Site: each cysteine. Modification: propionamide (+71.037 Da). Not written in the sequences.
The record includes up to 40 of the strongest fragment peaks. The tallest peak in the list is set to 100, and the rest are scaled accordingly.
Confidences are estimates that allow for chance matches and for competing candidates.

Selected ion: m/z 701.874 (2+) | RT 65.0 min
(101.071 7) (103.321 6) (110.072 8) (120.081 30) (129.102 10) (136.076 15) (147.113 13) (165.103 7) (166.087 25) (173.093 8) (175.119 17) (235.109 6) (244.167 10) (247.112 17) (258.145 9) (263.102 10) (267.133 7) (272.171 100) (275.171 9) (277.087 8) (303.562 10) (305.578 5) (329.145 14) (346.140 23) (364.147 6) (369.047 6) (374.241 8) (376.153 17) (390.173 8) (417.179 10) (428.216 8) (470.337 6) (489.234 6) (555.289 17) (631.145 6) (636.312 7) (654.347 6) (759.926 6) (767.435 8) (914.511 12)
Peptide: VM(+15.99)EIFLVPADPR
Chance of being right: 0.99
Competing matches: nothing close
Molecular formula: C64H103N15O18S
Calculated monoisotopic mass: 1401.7326 Da
Intensity explained: 49%
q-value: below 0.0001
Organism: Bos taurus
Observed mass: 1401.733 Da
Residues whose order the peaks leave open: V1-M2, P8-D10
Peak assignments: 120.081 Imm-F | 175.119 y1+ | 247.112 b2+ | 272.171 y2+ | 277.087 internal M(+15.99)E | 374.241 internal IFL | 376.153 b3+ | 489.234 b4+ | 555.289 y5+ | 636.312 b5+ | 654.347 y6+ | 767.435 y7+ | 914.511 y8+

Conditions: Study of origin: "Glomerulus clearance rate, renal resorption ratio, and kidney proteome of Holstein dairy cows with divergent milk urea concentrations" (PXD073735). The sample analysed here came from Bos taurus. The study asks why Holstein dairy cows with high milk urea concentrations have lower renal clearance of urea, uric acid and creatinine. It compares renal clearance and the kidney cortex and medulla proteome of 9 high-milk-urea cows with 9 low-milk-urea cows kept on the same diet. Sample conditions: strain: German Holstein; material: kidney cortex and medulla; medium: total mixed ration, 15% crude protein. The protease used was trypsin. Data were collected on Q Exactive HF.